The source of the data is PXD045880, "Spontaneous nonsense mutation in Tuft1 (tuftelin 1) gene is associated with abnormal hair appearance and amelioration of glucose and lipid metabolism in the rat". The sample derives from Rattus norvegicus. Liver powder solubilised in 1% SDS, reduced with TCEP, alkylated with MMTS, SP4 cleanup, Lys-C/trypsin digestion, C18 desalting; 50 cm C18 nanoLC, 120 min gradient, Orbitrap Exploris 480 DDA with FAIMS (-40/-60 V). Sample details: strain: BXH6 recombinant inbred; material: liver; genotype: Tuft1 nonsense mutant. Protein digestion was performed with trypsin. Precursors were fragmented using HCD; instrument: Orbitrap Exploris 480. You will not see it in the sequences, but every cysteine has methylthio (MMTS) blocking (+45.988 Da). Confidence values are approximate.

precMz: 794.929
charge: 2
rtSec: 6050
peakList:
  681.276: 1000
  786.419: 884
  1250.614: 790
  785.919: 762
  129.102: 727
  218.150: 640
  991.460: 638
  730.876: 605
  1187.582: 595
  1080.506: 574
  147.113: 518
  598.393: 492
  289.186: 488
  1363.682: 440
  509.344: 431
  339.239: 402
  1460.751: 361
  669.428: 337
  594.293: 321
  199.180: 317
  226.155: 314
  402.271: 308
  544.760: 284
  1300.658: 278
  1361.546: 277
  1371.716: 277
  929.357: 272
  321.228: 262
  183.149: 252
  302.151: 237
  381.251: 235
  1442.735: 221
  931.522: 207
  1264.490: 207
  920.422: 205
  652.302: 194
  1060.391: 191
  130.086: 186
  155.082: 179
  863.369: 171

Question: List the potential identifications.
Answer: KPIGLCCIAPVLAAK
Confidence in the match: near certain, 99%

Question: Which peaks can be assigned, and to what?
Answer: 129.102 (y1-H2O), 130.086 (y1-NH3), 147.113 (y1), 218.150 (y2), 226.155 (b2), 289.186 (y3), 321.228 (b3-H2O), 339.239 (b3), 402.271 (y4), 509.344 (b5), 544.760 (b10++), 594.293 (b11++), 598.393 (y6), 669.428 (y7), 730.876 (y14++), 785.919 (parent-H2O++), 786.419 (parent-NH3++), 920.422 (b8), 991.460 (b9), 1080.506 (y10), 1187.582 (b11), 1250.614 (y12), 1300.658 (b12), 1442.735 (b14), 1460.751 (y14)
Probable co-eluting peptide: IIPGFMCQGGDFTR (2+, m/z 794.36): 381.251 (b4), 652.302 (y6), 929.357 (y8), 1264.490 (y11), 1361.546 (y12)